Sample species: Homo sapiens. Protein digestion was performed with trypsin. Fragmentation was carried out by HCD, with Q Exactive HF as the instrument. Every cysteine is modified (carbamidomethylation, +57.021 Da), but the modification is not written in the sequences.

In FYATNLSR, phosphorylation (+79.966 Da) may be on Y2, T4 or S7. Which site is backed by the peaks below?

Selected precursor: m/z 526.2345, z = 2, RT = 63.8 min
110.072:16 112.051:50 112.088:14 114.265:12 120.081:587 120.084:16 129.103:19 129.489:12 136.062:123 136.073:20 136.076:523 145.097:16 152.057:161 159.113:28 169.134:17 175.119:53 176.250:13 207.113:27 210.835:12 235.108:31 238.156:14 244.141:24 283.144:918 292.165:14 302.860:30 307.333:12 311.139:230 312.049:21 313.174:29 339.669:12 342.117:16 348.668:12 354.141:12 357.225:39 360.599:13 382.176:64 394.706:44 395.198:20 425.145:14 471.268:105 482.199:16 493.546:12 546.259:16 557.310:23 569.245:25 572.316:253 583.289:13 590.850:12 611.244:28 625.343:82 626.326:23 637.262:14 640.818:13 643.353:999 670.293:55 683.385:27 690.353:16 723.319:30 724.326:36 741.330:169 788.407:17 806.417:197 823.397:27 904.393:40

The observation of y2 at 342.117 and y4 at 569.245 is consistent with S7 and inconsistent with T4. The modification must be on S7, not on Y2, to fit b2 at 311.139, b3 at 382.176 and y6 at 741.330. The residue carrying it is S7: FYATNLS[Phospho]R.

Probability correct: 99%
Matched peaks:
mz,ion
643.353,y6-98
283.144,a2
120.081,imm F
136.076,imm Y
572.316,y5-98
311.139,b2
806.417,y7-98
741.330,y6
471.268,y4-98
382.176,b3
670.293,y5
175.119,y1
904.393,y7
357.225,y3-98
235.108,int YA
723.319,y6-18
207.113,int YA-28
569.245,y4
244.141,y2-98
342.117,y2
112.088,imm R-17